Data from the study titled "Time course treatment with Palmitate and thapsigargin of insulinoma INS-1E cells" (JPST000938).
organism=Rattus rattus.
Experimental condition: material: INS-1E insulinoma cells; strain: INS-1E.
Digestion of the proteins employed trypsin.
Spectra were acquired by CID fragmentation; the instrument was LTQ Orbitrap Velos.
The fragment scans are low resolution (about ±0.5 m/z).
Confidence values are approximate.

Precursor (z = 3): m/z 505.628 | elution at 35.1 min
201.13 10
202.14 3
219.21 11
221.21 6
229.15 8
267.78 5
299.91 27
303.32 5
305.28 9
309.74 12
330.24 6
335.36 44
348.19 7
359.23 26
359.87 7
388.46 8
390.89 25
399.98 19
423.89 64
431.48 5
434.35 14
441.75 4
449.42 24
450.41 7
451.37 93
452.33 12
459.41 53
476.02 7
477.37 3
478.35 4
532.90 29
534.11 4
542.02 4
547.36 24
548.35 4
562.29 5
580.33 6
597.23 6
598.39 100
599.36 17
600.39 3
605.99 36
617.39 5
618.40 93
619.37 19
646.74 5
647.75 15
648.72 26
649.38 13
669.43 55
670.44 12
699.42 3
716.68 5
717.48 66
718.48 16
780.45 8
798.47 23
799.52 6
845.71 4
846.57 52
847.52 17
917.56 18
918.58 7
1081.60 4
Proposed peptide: (itraq8)-ELAVEAM(ox)K(itraq8) (0.99)
Intensity explained: 78%
Backbone bonds with an ion: 7 of 7
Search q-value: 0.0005
Observed mass: 1513.862 Da
Order not shown by the fragments: none
Interpreted peaks:
| m/z | ion |
|---|---|
| 598.39 | y2 |
| 451.37 | y1 |
| 618.40 | b3 |
| 717.48 | b4 |
| 423.89 | b5++ |
| 669.43 | y3 |
| 459.41 | b6++ |
| 846.57 | b5 |
| 335.36 | y3++ |
| 299.91 | y2++ |
| 359.23 | b4++ |
| 390.89 | y4-H2O++ |
| 449.42 | y5++ |
| 547.36 | b2 |
| 798.47 | y4 |
| 399.98 | y4++ |
| 619.37 | b3 iso1 |
| 917.56 | b6 |
| 847.52 | b5 iso1 |
| 599.36 | y2 iso1 |
| 718.48 | b4 iso1 |
| 434.35 | b1 or y1-NH3 |
| 452.33 | y1 iso1 |
| 309.74 | b3++ |
| 670.44 | y3 iso1 |
| 780.45 | y4-H2O |
| 918.58 | b6 iso1 |
| 799.52 | y4 iso1 |
| 580.33 | y2-H2O |
| 1081.60 | y7 |
| 548.35 | b2 iso1 |
| 699.42 | b4-H2O |